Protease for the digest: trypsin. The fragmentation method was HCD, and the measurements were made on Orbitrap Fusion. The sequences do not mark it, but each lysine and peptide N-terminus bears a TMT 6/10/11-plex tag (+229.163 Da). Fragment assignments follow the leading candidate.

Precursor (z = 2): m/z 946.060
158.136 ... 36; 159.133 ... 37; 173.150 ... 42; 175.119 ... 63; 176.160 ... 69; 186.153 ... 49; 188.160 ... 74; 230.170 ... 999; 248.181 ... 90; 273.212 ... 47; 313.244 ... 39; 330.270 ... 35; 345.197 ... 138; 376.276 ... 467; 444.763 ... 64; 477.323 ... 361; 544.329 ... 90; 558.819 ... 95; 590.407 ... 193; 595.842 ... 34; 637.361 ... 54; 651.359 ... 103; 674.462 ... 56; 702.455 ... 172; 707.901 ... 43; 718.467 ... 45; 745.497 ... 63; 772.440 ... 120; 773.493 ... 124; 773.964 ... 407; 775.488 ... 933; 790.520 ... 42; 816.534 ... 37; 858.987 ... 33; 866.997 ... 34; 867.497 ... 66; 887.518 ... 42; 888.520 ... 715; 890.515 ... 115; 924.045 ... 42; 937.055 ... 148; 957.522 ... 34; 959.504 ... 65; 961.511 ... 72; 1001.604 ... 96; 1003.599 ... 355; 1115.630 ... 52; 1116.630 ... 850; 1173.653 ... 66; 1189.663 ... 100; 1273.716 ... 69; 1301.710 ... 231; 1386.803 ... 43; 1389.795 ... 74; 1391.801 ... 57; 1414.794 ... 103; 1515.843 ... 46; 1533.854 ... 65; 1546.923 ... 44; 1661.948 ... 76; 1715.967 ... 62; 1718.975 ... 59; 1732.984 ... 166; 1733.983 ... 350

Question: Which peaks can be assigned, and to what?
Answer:
376.276	y1
477.323	y2
590.407	y3
718.467	y4
775.488	y5
890.515	y6
1003.599	y7
1189.663	y9
1546.923	y10
773.964	y10^2
345.197	b1
702.455	b2
773.493	b3
888.520	b4
1001.604	b5
1116.630	b6
558.819	b6^2
1173.653	b7
1301.710	b8
651.359	b8^2
1414.794	b9
707.901	b9^2
1515.843	b10
674.462	a2
745.497	a3
1273.716	a8
1386.803	a9
937.055	parent-H2O^2
544.329	internal KAD
230.170	whole tag

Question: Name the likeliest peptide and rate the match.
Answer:
1. DKADLDGQLTK: confident, 99%

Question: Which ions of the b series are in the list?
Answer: b1, b2, b3, b4, b5, b6, b7, b8, b9 and b10.

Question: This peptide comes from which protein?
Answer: Thioredoxin-2 (Trx2, Q9V429), residues 7 to 17.